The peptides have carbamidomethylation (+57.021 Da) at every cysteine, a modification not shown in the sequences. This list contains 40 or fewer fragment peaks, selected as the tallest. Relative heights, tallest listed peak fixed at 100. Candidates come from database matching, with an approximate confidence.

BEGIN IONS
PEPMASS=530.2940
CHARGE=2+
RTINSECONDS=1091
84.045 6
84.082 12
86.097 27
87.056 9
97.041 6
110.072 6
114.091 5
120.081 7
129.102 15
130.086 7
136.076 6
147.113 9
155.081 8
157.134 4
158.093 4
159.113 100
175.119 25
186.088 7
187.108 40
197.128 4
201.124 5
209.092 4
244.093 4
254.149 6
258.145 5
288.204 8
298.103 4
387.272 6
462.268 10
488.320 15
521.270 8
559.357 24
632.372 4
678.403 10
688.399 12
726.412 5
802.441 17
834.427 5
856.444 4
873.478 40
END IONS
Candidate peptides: {"SVANEIALSR": "65%", "SAVNEIALSR": "10%"}
These differ by one swap of neighbours.
Precursor neutral mass: 1058.573 Da
Matched peaks for the first candidate: a(2) (159.11), b(2) (187.11), y(8) (873.48), immonium L/I (86.10), y(1) (175.12), y(5) (559.36), y(7) (802.44), y(6) (688.40), immonium N (87.06), internal AN (186.09), immonium E-H2O (84.05), internal LS (201.12), b(3) (258.15), y(8)-NH3 (856.44), internal NE (244.09), y(1)-NH3 (158.09)

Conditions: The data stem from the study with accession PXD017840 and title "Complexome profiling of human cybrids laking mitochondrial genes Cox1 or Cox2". Biological source: Homo sapiens. Blue-native PAGE of mitochondrial complexes, lanes cut into 60 slices; in-gel reduction, alkylation, trypsin digestion; nano-LC C18 30 min gradient on Q Exactive Plus, data-dependent acquisition, label-free. Sample details: run type: fraction series; strain: 143B osteosarcoma-derived cybrid; genotype: lacking mitochondrial MT-CO2 (Cox2); extract: blue-native gel slice, in-gel tryptic digest; fraction: 30. Peptides were produced with trypsin as the protease. How were the ions fragmented? By HCD.